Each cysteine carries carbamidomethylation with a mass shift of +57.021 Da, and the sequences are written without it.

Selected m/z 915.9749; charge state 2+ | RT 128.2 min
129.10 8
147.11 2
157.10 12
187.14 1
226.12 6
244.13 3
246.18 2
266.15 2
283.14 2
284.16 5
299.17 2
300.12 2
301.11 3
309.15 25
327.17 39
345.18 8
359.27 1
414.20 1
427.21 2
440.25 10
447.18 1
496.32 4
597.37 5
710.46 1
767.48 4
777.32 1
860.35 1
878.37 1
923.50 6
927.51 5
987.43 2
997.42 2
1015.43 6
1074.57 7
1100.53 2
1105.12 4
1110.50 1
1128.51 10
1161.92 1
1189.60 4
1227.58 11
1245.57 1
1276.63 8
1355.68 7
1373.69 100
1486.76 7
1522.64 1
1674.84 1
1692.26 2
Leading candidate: (+43.01)-LSTLPSDFCGLTHLVK, strong
Modifications: carbamylation on the N-terminus | Formula: C81H131N21O25S | Share of listed intensity explained: 72% | Bond coverage: 15 of 15 | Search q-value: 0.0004 | Neutral mass: 1829.935 Da | Order taken from the database: none
Peak assignments: y1 +K at 147.11 | y2 +V at 246.18 | y3 +L at 359.27 | y4 +H at 496.32 | y5 +T at 597.37 | y6 +L at 710.46 | y7 +G at 767.48 | y8 +C at 927.51 | y9 +F at 1074.57 | y10 +D at 1189.60 | y11 +S at 1276.63 | y12 +P at 1373.69 | y13 +L at 1486.76 | y15 +ST at 1674.84 | b1 +(+43.01)-L at 157.10 | b2 +S at 244.13 | b3 +T at 345.18 | y12-H2O at 1355.68 | b2-H2O at 226.12 | b3-H2O at 327.17 | b4-H2O at 440.25 | a1 at 129.10 | int PSD at 300.12 | int PSDF at 447.18

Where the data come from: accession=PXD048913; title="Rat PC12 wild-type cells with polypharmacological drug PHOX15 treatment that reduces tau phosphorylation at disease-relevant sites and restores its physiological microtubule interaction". Sample: Rattus norvegicus. Protease for the digest: trypsin. The mass spectrometer was Q Exactive.